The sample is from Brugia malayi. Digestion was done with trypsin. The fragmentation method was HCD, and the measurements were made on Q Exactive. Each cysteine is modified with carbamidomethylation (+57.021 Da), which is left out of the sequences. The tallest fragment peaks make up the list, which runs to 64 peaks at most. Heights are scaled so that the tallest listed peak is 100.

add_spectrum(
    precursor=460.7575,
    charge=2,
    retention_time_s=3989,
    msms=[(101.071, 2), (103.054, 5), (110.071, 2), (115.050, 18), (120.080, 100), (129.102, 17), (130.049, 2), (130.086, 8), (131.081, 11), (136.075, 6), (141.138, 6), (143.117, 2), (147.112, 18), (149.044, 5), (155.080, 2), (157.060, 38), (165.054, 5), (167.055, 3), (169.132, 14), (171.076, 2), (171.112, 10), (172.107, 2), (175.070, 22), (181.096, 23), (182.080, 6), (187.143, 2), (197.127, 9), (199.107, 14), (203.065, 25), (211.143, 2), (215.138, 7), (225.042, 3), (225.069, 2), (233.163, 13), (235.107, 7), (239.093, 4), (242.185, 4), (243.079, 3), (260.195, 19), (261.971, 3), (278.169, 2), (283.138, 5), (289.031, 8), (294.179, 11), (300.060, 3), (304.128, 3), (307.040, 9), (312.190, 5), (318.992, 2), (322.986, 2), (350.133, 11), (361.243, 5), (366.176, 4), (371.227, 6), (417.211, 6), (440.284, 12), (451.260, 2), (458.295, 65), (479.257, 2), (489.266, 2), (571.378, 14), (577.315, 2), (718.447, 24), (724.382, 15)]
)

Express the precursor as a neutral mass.
It is 919.500 Da, since (m/z − 1.00728) × 2 gives that value.

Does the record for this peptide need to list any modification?
None to report.

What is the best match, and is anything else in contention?
SDLFPTIK
Conf.: highly likely, 90%

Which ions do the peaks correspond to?
- 120.080: immonium F
- 458.295: y4
- 203.065: b2
- 718.447: y6
- 181.096: internal PT-H2O
- 175.070: a2
- 260.195: y2
- 147.112: y1
- 129.102: y1-H2O
- 199.107: internal PT
- 440.284: y4-H2O
- 294.179: y5-H2O++
- 171.112: internal PT-CO
- 197.127: internal TI-H2O
- 130.086: y1-NH3
- 215.138: internal TI
- 312.190: internal PTI
- 361.243: y3
- 242.185: y2-H2O
- 187.143: internal TI-CO

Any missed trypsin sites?
No site was missed.